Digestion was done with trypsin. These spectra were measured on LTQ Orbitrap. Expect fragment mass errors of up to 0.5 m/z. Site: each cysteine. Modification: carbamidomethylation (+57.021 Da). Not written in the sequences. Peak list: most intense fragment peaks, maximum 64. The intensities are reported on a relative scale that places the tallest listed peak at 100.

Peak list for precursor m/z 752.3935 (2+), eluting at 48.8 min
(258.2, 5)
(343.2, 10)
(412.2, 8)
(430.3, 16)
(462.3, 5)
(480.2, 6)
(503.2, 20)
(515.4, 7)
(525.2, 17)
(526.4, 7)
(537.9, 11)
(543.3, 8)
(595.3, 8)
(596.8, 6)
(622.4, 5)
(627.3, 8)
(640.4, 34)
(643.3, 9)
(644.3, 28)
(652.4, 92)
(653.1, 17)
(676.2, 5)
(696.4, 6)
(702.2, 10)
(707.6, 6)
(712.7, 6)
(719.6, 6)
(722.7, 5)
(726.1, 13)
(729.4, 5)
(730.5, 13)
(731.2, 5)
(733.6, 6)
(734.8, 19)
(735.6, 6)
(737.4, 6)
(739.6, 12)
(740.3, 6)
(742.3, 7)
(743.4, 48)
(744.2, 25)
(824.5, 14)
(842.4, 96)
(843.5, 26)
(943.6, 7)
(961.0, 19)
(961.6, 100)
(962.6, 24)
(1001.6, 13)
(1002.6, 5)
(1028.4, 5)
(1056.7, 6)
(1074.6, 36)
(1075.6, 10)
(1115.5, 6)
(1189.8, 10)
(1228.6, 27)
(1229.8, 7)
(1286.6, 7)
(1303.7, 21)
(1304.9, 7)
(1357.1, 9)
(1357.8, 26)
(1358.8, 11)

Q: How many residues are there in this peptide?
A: Peptide length = 13 residues.

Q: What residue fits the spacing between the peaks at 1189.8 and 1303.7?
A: The peaks are 113.9 apart, matching asparagine (N) with residue mass 114.0.

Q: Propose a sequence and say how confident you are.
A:
#1 TVNDILSDHNIEK[Label:13C(6)] (secure)

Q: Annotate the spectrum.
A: b4-H2O 412.2, b4 430.3, a5 515.4, b5-H2O 525.2, y9++ 537.9, b5 543.3, y10++ 595.3, y11++ 652.4, y12++ 702.2, y8-H2O 943.6, y8 961.6, y8 13C 962.6, y9-H2O 1056.7, y9 1074.6, y9 13C 1075.6, y10 1189.8, y11-NH3 1286.6, y11 1303.7, y11 13C 1304.9